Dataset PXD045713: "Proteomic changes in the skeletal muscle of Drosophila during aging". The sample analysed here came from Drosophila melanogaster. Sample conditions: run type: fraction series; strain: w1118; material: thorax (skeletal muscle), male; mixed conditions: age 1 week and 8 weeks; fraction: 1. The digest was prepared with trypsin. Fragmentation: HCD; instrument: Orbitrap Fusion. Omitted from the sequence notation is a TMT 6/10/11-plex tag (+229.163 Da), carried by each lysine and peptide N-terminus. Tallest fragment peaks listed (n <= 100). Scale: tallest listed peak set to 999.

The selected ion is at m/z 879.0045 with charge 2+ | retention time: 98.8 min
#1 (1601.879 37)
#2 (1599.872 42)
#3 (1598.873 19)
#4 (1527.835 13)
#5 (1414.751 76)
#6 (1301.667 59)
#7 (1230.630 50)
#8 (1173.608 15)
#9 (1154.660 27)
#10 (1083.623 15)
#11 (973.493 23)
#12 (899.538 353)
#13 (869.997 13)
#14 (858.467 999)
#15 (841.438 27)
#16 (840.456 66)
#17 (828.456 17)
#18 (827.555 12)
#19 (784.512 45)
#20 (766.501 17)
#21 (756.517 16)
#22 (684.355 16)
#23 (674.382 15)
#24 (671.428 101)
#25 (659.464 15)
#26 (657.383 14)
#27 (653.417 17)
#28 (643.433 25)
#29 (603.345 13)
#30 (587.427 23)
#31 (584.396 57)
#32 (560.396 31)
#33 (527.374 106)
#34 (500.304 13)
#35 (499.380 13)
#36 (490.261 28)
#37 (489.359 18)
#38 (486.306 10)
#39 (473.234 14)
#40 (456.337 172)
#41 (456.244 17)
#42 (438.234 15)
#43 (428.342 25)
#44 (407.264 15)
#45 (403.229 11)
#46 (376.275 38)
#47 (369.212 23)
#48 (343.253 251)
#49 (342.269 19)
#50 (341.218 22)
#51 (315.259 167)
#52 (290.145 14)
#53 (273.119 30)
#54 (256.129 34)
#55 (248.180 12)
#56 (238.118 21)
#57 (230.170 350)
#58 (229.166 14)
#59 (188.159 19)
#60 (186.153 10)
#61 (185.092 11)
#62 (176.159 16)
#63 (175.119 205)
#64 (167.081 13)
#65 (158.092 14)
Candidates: {"ILAGSIDPSAISIDR": "99%"}
Molecular formula: C74[13C]4H134N19[15N]O25; Theoretical neutral mass: 1755.9934 Da; Precursor error: +0.6 ppm; Matched intensity: 89%; Bonds covered: 13 of 14; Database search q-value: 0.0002; Precursor neutral mass: 1755.994 Da
What each peak is: y8 = 858.467, b7 = 899.538, cleaved tag = 230.170, b1 = 343.253, y1 = 175.119, b2 = 456.337, a1 = 315.259, b3 = 527.374, b5 = 671.428, y14 = 1414.751, y8-H2O = 840.456, y13 = 1301.667, b4 = 584.396, y12 = 1230.630, b6 = 784.512, PSA internal = 256.129, y2-NH3 = 273.119, y4 = 490.261, y8-NH3 = 841.438, b10 = 1154.660, a5 = 643.433, a2 = 428.342, y9 = 973.493, PSAI internal = 369.212, PSA-H2O internal = 238.118, PSAIS internal = 456.244, b5-H2O = 653.417, b6-H2O = 766.501, a6 = 756.517, y11 = 1173.608, y6 = 674.382, b9 = 1083.623, y1-NH3 = 158.092, y4-NH3 = 473.234, y2 = 290.145, a3 = 499.380, prec-H2O 2+ = 869.997, PS-H2O internal = 167.081, y5 = 603.345, PS internal = 185.092, y3 = 403.229